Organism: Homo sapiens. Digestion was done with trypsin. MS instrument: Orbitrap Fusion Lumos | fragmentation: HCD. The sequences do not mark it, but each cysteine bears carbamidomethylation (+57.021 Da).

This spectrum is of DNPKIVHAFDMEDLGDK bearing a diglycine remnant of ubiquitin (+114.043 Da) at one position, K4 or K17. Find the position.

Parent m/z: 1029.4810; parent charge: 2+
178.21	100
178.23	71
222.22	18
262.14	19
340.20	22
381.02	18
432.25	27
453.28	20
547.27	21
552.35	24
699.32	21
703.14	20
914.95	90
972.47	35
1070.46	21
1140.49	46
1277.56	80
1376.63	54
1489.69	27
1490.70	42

The modification is placed on K4, which gives DNPK[+114.0429]IVHAFDMEDLGDK. What is seen for y10 at 1140.49, y11 at 1277.56 and y12 at 1376.63 fits K4 and does not fit K17.

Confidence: 99%
Ions assigned: 262.14 is y2; 340.20 is int(PK[+114.0429]); 432.25 is y4; 453.28 is int(PK[+114.0429]I); 547.27 is y5; 914.95 is y15 2+; 1140.49 is y10; 1277.56 is y11; 1376.63 is y12; 1489.69 is y13; 1490.70 is y13 iso1